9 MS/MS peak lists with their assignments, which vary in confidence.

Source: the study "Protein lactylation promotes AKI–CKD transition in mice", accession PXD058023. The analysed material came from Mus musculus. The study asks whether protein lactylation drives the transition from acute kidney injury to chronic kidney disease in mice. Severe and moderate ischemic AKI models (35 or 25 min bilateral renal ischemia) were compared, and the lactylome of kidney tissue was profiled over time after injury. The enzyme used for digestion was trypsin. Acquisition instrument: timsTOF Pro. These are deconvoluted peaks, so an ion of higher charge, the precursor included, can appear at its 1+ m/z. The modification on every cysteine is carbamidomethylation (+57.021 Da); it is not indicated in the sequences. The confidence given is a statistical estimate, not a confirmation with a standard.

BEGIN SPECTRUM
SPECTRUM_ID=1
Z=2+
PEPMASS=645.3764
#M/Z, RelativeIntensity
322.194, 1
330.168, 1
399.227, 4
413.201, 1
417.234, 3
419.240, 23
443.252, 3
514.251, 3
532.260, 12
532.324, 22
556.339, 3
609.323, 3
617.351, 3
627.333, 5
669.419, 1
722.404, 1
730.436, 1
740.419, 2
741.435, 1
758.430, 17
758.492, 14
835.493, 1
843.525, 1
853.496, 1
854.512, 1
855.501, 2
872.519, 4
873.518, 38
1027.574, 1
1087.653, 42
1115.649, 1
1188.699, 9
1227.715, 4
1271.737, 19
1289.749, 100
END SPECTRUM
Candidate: TTK[+86.0368]DIILPFR (probable, 90%)
Mods: hydroxyisobutyrylation on K3
Intensity explained: 86%
Ion assignments: 330.168 is int K[+86.0368]D; 399.227 is b3-H2O; 417.234 is b3; 419.240 is y3; 443.252 is int K[+86.0368]DI; 514.251 is b4-H2O; 532.260 is b4; 532.324 is y4; 627.333 is b5-H2O; 730.436 is a6; 740.419 is b6-H2O; 758.430 is b6; 758.492 is y6; 853.496 is b7-H2O; 855.501 is y7-H2O; 873.518 is y7; 1087.653 is y8; 1188.699 is y9; 1289.749 is precursor

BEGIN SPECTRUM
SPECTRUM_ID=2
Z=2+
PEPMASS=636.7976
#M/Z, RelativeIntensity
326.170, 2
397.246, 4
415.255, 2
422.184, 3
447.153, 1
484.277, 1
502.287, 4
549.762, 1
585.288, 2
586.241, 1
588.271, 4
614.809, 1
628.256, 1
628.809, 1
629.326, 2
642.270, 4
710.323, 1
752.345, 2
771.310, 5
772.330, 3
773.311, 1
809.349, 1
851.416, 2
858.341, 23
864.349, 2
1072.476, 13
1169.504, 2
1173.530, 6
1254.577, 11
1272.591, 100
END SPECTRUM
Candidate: VTK[+86.0368]SEGYCSR (probable, 90%)
Mods: hydroxyisobutyrylation on K3
Intensity explained: 81%
Ion assignments: 397.246 is b3-H2O; 415.255 is b3; 422.184 is y3; 484.277 is b4-H2O; 502.287 is b4; 642.270 is y5; 771.310 is y6; 851.416 is b7; 858.341 is y7; 1072.476 is y8; 1173.530 is y9; 1272.591 is precursor

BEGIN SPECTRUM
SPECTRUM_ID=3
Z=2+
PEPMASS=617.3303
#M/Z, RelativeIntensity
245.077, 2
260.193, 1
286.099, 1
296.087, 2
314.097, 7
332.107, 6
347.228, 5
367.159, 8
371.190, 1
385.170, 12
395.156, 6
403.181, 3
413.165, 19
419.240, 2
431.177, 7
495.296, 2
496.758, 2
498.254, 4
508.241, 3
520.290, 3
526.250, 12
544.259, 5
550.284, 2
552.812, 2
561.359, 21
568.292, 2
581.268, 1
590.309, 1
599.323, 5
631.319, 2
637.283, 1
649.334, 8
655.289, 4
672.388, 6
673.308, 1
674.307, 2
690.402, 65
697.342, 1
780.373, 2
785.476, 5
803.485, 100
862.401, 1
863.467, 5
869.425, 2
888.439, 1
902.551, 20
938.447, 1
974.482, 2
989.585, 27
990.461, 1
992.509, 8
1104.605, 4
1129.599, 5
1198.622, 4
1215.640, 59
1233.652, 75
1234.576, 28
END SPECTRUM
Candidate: QLEK[+86.0368]ETLMR (uncertain, 40%)
Ion assignments: 371.190 is b3; 419.240 is y3; 496.758 is y7++; 520.290 is y4; 568.292 is b4-NH3; 631.319 is y5-H2O; 649.334 is y5; 697.342 is b5-NH3; 863.467 is y6; 974.482 is y7-H2O; 992.509 is y7; 1233.652 is precursor

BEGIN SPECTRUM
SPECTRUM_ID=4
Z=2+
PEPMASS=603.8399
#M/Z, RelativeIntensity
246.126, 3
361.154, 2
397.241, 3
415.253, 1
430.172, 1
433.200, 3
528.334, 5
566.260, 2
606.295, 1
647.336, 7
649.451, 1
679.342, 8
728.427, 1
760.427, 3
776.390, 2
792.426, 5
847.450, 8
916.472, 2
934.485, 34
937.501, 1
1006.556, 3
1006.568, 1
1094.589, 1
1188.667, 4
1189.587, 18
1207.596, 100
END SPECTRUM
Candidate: LSK[+86.0368]IIQSM[+15.9949]GK (uncertain, 40%)
Ion assignments: 397.241 is b3-H2O; 415.253 is b3; 528.334 is b4; 566.260 is y5; 679.342 is y6; 728.427 is y7-CH4SO; 792.426 is y7; 1006.556 is y8

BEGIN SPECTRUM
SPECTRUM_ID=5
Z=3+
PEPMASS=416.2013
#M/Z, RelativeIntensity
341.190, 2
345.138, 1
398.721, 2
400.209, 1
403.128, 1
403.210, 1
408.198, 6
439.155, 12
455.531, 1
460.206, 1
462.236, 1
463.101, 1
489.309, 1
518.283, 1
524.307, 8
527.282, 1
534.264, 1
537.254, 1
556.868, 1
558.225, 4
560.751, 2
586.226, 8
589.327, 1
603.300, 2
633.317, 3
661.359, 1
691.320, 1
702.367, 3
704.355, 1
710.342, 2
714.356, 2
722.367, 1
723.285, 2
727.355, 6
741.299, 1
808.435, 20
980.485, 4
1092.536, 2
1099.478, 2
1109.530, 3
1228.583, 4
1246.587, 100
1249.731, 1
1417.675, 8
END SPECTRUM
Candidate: HEGDFHK[+86.0368]YK (favoured, 70%); alternatively HEGDFHKYK[+86.0368] (outside chance, 15%)
These differ only in where the modification sits.
Ion assignments (top candidate): 439.155 is b4; 460.206 is b7-H2O++; 462.236 is y6++; 524.307 is y3; 586.226 is b5; 661.359 is y4; 723.285 is b6; 808.435 is y5; 980.485 is y7; 1109.530 is y8; 1246.587 is precursor

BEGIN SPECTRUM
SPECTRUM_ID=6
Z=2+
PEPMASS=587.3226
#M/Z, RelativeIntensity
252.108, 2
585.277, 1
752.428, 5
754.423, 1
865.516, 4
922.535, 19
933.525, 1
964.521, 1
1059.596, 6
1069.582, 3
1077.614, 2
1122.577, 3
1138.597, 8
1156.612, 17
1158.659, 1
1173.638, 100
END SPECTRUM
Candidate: NHGLYVK[+86.0368]TR (probable, 85%)
Mods: hydroxyisobutyrylation on K7
Intensity explained: 79%
Ion assignments: 252.108 is b2; 585.277 is b5; 752.428 is y5; 865.516 is y6; 922.535 is y7; 1059.596 is y8; 1173.638 is precursor

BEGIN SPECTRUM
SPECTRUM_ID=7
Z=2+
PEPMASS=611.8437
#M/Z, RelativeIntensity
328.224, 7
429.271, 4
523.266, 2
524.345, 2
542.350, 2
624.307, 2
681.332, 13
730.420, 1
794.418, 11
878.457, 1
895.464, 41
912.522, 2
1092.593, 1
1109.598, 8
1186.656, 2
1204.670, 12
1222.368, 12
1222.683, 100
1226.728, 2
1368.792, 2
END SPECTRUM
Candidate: IK[+86.0368]TLGTGSFGR (probable, 90%)
Mods: hydroxyisobutyrylation on K2
Intensity explained: 85%
Ion assignments: 328.224 is b2; 429.271 is b3; 523.266 is y5; 524.345 is b4-H2O; 542.350 is b4; 624.307 is y6; 681.332 is y7; 794.418 is y8; 895.464 is y9; 1109.598 is y10; 1222.683 is precursor

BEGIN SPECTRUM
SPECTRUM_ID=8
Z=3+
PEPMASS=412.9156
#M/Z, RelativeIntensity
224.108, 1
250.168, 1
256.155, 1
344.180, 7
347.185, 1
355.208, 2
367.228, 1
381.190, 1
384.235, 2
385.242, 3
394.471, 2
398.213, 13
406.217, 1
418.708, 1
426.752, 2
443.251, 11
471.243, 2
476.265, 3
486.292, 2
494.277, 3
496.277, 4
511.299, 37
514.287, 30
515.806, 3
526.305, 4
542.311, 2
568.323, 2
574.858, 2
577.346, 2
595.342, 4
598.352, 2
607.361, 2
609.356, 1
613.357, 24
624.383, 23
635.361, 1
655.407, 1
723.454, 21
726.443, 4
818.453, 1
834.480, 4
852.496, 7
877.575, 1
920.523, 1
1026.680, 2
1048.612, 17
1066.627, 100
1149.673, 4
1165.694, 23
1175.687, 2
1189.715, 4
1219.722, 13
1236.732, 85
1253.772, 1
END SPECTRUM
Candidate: AVK[+86.0368]EVLLNHK (probable, 85%)
Mods: hydroxyisobutyrylation on K3
Intensity explained: 87%
Ion assignments: 256.155 is y4++; 344.180 is int K[+86.0368]E; 355.208 is b6-NH3++; 381.190 is y3-NH3; 385.242 is b3; 398.213 is y3; 426.752 is y7++; 443.251 is int VK[+86.0368]E; 486.292 is a4; 494.277 is y4-NH3; 496.277 is b4-H2O; 511.299 is y4; 514.287 is b4; 595.342 is b5-H2O; 607.361 is y5-NH3; 613.357 is b5; 624.383 is y5; 723.454 is y6; 726.443 is b6; 834.480 is y7-H2O; 852.496 is y7; 1048.612 is y8-H2O; 1066.627 is y8; 1165.694 is y9; 1236.732 is precursor

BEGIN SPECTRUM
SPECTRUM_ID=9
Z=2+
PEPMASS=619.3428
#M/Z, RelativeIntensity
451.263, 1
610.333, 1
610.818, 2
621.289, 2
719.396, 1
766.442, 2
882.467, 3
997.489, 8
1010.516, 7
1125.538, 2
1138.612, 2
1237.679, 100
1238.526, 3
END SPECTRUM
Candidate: VKEDK[+86.0368]TYIR (uncertain, 40%)
Ion assignments: 451.263 is y3; 610.333 is precursor-H2O++; 610.818 is precursor-NH3++; 766.442 is y5; 1010.516 is y7; 1138.612 is y8; 1237.679 is precursor